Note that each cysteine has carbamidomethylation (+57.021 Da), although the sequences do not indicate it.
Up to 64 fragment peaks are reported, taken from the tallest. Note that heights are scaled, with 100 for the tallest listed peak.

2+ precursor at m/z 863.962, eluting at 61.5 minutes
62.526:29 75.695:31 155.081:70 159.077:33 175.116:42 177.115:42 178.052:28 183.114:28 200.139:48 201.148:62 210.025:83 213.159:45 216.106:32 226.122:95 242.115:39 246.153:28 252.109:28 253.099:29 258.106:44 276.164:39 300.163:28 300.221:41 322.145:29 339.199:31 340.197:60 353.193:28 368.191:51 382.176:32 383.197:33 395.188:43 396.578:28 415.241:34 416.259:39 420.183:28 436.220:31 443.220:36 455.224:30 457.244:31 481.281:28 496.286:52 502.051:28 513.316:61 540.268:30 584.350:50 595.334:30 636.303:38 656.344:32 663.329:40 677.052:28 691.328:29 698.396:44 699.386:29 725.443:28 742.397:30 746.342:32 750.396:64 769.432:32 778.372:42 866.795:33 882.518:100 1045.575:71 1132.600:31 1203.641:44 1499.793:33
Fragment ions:
175.116: y_1
200.139: a_2
339.199: int(LPGA)
368.191: int(PGAAA)
416.259: y_4
436.220: b_5-NH3
455.224: int(PGAAAS)
496.286: y_5-NH3
513.316: y_5
584.350: y_6
698.396: y_7
750.396: y_16^2
769.432: y_8
882.518: y_9
1045.575: y_10
1132.600: y_11
1203.641: y_12
1499.793: y_16
Likeliest peptide: NLPGAAASYLANAPGALR
Reliability: confident, 99%
Calculated monoisotopic mass: 1725.9162 Da | Bond coverage: 11 of 17 | Neutral mass: 1725.909 Da | Order not fixed by the main ion series: N1-L2, P3-A6, G15-L17

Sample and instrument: The sample analysed here came from Chlamydomonas reinhardtii. The study examines how the green alga Chlamydomonas reinhardtii adapts to moderate salt stress, which raises neutral lipid content without slowing growth. Exponential-phase cultures were given 0.1 M NaCl or plain TAP medium for 24 hours, and the nuclear proteome was compared in three biological replicates per condition. The sample: strain: CC-503 cw92 mt+; material: cells; extract: nuclear proteins; medium: TAP medium; time: 24 h. The digestion used trypsin. Analysis was carried out on maXis.